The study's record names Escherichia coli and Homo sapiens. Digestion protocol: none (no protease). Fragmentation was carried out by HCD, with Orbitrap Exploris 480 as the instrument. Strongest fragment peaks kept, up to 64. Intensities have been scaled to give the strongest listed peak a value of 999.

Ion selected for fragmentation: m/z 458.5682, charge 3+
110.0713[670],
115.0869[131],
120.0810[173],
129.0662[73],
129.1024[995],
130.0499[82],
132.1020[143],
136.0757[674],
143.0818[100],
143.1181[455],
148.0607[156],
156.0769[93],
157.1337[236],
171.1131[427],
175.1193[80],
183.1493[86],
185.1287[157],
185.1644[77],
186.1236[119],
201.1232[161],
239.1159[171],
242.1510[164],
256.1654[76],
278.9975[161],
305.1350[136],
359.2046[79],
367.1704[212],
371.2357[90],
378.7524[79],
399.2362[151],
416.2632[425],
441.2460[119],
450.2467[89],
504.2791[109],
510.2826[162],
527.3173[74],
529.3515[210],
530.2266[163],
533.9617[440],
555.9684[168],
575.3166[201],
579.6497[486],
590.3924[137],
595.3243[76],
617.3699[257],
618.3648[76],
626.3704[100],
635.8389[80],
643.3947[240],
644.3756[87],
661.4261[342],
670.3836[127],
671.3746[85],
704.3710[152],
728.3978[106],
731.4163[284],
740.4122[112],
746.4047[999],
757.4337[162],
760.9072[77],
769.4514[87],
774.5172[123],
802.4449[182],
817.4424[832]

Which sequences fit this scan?
  HTQYSNNIRQL (very strong)

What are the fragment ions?
H immonium (110.07); y1 (132.10); Y immonium (136.08); b2 (239.12); y2-H2O (242.15); b3 (367.17); y3-NH3 (399.24); y3 (416.26); y4 (529.35); b4 (530.23); y5-NH3 (626.37); y5 (643.39); y6-NH3 (740.41); y6 (757.43)

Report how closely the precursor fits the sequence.
The m/z should be 458.5689 in theory, so the error is -1.4 ppm.

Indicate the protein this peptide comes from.
Ubiquitin-like modifier-activating enzyme 1 (UBA1, P22314, Homo sapiens), residues 715 to 725.